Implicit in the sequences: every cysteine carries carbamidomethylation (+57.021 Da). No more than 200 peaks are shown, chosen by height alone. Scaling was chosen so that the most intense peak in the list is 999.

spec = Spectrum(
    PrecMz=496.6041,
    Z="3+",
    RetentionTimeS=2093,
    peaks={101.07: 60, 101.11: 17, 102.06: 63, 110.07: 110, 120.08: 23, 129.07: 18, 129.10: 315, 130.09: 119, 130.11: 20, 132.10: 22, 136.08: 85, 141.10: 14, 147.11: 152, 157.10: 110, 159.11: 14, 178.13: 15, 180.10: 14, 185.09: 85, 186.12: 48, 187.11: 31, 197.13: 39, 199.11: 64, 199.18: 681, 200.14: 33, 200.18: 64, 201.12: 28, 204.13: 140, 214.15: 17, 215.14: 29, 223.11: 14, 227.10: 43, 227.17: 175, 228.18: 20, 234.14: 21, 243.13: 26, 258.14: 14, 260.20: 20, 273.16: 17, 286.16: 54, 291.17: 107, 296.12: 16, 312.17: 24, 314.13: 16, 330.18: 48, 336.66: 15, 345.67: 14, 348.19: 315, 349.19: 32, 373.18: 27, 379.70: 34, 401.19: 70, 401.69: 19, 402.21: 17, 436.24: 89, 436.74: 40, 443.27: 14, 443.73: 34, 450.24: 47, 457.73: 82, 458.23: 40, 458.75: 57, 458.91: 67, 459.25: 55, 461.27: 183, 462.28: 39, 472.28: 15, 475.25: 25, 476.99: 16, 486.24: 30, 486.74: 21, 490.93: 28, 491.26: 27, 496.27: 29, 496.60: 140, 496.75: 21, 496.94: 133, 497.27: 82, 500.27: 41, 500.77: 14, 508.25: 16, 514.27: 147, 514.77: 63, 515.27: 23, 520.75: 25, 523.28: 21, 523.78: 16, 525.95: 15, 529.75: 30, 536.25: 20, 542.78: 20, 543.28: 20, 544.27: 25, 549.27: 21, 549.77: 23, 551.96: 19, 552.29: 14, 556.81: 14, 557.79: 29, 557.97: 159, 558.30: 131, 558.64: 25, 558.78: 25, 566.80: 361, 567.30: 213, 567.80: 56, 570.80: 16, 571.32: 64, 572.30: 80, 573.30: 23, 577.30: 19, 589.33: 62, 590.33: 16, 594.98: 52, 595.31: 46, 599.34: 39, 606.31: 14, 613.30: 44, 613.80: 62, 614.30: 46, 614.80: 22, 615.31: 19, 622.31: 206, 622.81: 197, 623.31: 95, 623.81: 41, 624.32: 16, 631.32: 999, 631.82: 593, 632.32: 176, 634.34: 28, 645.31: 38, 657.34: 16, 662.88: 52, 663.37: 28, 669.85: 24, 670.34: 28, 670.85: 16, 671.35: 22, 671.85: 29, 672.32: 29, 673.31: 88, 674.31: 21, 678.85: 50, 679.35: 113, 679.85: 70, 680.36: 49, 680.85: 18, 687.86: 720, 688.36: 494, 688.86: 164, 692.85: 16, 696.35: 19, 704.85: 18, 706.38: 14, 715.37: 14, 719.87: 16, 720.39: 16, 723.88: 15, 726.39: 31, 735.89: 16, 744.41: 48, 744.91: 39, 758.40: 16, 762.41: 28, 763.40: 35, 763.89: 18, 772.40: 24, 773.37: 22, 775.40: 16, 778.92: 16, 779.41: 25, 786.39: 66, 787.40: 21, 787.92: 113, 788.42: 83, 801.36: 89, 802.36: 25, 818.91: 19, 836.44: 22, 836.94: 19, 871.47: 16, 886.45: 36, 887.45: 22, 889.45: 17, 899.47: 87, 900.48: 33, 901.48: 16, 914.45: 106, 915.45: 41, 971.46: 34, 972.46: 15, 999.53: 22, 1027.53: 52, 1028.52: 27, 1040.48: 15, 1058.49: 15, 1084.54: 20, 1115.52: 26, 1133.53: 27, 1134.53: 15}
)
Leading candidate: LLESRYHQIGSGK (prob. 0.99)
Modified residues: none
Chemical formula: C65H106N20O20
Mass error: +0.8 ppm
Bonds covered: 12 of 12
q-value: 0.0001
Organism: Homo sapiens
Observed mass: 1486.790 Da
Order not shown by the fragments: none
Interpreted peaks: 147.11 = y1, 204.13 = y2, 291.17 = y3, 348.19 = y4, 461.27 = y5, 589.33 = y6, 726.39 = y7, 889.45 = y8, 523.28 = y9^2+, 566.80 = y10^2+, 631.32 = y11^2+, 687.86 = y12^2+, 458.91 = y12^3+, 227.17 = b2, 762.41 = b6, 899.47 = b7, 450.24 = b7^2+, 1027.53 = b8, 514.27 = b8^2+, 129.10 = y1-18, 130.09 = y1-17, 186.12 = y2-18, 187.11 = y2-17, 273.16 = y3-18, 330.18 = y4-18, 571.32 = y6-18, 572.30 = y6-17, 286.16 = y6-18^2+, 1028.52 = y9-17, 557.79 = y10-18^2+, 622.31 = y11-18^2+, 678.85 = y12-18^2+, 679.35 = y12-17^2+, 744.41 = b6-18, 199.18 = a2, 490.93 = parent-17^3+, 496.60 = parent^3+, 215.14 = internal LE-28, 243.13 = internal LE, 258.14 = internal IGS, 373.18 = internal ESR, 536.25 = internal ESRY, 101.07 = immonium Q, 101.11 = immonium K, 102.06 = immonium E, 110.07 = immonium H, 136.08 = immonium Y, 130.11 = y1-18 13C, 200.18 = a2 13C, 228.18 = b2 13C, 349.19 = y4 13C, 459.25 = y12^3+ 13C, 462.28 = y5 13C, 491.26 = parent-17^3+ 13C, 496.94 = parent^3+ 13C, 497.27 = parent^3+ 13C2, 514.77 = b8^2+ 13C, 515.27 = b8^2+ 13C2, 523.78 = y9^2+ 13C, 567.30 = y10^2+ 13C, 567.80 = y10^2+ 13C2, 573.30 = y6-17 13C, 590.33 = y6 13C, 622.81 = y11-18^2+ 13C, 623.31 = y11-18^2+ 13C2, 623.81 = y11-18^2+ 13C3, 631.82 = y11^2+ 13C, 632.32 = y11^2+ 13C2, 679.85 = y12-17^2+ 13C, 680.36 = y12-17^2+ 13C2, 688.36 = y12^2+ 13C, 688.86 = y12^2+ 13C2, 900.48 = b7 13C, 901.48 = b7 13C2

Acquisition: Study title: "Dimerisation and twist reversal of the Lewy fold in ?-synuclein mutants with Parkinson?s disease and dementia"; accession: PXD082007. Origin (species): Homo sapiens. Recorded for this sample: material: brain; extract: sarkosyl-insoluble fraction; method: label-free LC-MS/MS, Q Exactive Plus. The digest was prepared with trypsin. Fragmented using HCD.